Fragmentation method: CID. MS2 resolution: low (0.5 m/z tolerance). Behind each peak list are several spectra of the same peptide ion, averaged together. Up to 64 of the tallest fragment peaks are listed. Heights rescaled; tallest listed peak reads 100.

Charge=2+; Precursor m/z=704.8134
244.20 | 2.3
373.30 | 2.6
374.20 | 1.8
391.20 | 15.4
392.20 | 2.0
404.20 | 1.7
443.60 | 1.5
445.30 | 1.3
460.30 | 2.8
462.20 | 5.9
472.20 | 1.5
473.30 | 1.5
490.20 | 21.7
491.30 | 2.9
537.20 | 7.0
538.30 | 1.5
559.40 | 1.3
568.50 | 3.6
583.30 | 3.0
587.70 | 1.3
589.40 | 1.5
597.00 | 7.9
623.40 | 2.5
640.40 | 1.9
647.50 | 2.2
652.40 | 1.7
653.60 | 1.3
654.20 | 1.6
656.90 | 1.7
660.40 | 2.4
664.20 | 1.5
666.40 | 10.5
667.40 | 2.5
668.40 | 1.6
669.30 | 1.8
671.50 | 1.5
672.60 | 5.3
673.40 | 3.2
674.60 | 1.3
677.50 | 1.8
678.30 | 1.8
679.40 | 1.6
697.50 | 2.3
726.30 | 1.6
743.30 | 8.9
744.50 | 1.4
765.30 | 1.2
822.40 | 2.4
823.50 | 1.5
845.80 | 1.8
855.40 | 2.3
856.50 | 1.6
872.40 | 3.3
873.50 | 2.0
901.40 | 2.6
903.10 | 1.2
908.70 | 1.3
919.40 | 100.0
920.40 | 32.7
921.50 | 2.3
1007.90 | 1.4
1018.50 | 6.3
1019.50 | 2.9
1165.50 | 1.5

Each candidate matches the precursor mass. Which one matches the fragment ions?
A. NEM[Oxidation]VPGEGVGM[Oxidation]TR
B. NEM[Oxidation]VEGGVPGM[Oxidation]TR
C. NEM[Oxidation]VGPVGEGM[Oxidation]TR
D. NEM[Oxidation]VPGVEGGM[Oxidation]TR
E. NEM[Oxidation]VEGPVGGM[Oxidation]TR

The answer is D. Matched b and y ions: 12 for A, 9 for B, 12 for C, 16 for D and 11 for E.

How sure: 99%
Annotation:
537.20 y5
666.40 y6
822.40 y8
919.40 y9
460.30 y9^2
1018.50 y10
583.30 y11^2
244.20 b2
391.20 b3
490.20 b4
743.30 b7
872.40 b8
855.40 b8-17
392.20 b3 13C
491.30 b4 13C
538.30 y5 13C
667.40 y6 13C
823.50 y8 13C
856.50 b8-17 13C
873.50 b8 13C
920.40 y9 13C
1019.50 y10 13C